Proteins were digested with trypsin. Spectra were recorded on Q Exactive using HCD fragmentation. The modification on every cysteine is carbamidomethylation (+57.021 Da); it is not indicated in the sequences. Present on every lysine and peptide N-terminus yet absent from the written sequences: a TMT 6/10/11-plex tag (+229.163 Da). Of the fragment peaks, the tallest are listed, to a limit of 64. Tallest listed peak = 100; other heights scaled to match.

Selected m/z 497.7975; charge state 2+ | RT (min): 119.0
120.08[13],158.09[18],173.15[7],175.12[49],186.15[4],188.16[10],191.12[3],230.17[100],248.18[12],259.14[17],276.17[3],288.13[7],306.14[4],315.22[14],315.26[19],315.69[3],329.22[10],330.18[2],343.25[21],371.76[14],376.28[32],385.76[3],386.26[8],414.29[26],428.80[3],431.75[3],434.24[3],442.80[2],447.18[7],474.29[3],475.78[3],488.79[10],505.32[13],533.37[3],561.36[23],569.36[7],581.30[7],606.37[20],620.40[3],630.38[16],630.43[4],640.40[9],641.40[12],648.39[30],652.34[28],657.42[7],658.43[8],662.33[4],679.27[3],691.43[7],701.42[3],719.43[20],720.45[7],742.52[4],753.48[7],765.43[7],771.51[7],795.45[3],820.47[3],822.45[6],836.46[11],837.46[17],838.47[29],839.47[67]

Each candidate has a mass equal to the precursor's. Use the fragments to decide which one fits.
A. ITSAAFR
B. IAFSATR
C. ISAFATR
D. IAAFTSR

Final answer: B, IAFSATR.

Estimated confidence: 99%
Peaks accounted for: {"120.08": "imm. F", "158.09": "y1-NH3", "175.12": "y1", "230.17": "intact tag", "259.14": "y2-NH3", "276.17": "y2", "288.13": "internal AFS-H2O", "306.14": "internal AFS", "315.26": "a1", "330.18": "y3-NH3", "343.25": "b1", "414.29": "b2", "434.24": "y4", "488.79": "p-H2O++", "533.37": "a3", "561.36": "b3", "581.30": "y5", "620.40": "a4", "630.38": "b4-H2O", "648.39": "b4", "652.34": "y6", "691.43": "a5", "701.42": "b5-H2O", "719.43": "b5", "820.47": "b6"}